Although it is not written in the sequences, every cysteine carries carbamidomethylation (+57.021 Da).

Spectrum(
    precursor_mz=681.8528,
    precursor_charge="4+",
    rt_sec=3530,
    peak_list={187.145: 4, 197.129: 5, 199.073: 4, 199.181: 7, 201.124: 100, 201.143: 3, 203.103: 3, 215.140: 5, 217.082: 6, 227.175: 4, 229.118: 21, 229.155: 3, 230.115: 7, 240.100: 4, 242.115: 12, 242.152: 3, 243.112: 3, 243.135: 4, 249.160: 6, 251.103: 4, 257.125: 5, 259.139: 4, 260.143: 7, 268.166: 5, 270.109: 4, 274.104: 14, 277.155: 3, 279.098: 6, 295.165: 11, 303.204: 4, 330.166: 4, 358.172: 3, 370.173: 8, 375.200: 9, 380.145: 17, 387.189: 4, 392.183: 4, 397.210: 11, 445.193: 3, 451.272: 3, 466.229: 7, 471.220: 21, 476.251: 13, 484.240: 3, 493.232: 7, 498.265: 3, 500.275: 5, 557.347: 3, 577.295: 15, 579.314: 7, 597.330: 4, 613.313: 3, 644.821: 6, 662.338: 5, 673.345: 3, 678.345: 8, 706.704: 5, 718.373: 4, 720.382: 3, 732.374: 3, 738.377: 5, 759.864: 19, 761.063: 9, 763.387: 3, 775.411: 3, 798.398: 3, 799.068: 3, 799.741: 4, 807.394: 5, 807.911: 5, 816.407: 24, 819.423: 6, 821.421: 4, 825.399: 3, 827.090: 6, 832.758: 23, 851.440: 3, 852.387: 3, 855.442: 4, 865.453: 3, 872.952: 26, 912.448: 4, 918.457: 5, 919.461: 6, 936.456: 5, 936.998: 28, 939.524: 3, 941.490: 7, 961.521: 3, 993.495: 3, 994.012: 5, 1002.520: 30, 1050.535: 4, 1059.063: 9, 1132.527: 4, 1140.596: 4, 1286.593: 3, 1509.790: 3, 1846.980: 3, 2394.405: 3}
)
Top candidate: DLTDYLMKILTERGYSFTTTAER
Chance of being right: 0.99
Modifications: none; Precursor error: +12.6 ppm; Bond coverage: 17 of 22; Observed mass: 2723.382 Da; Residues the ladder does not order: D1-L2, T11-E12, G14-Y15, A21-R23
Identified fragments: {"201.124": "a(2)+", "1002.520": "y(17)++", "936.998": "y(16)++", "872.952": "y(15)++", "816.407": "y(14)++", "832.758": "y(21)+++", "229.118": "b(2)+", "759.864": "y(13)++", "380.145": "internal TDY", "577.295": "y(5)+", "476.251": "y(4)+", "1059.063": "y(18)++", "375.200": "y(3)+", "678.345": "y(6)+", "493.232": "internal LTDY", "260.143": "internal MK", "230.115": "y(4)-NH3++", "941.490": "b(16)-H2O++", "199.181": "internal IL-CO", "217.082": "internal TD", "249.160": "internal YL-CO", "279.098": "internal DY", "644.821": "y(11)++", "197.129": "internal LT-H2O", "994.012": "y(17)-NH3++", "807.394": "y(7)-H2O+", "215.140": "internal LT", "1050.535": "y(18)-NH3++", "251.103": "internal YS", "199.073": "internal TD-H2O", "1140.596": "y(19)++", "392.183": "internal DYL", "330.166": "b(3)+", "187.145": "internal LT-CO", "1132.527": "y(10)+", "912.448": "y(8)+", "227.175": "internal IL", "277.155": "internal YL", "799.068": "y(20)+++", "203.103": "internal TT", "993.495": "y(17)-H2O++", "852.387": "b(7)+", "825.399": "y(7)+", "358.172": "y(3)-NH3+", "445.193": "b(4)+"}

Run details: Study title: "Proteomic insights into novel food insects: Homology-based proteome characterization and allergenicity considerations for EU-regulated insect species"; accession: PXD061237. Conditions of this sample: material: dried whole insect powder. Enzymatic digestion was performed using trypsin. The instrument was Q Exactive HF.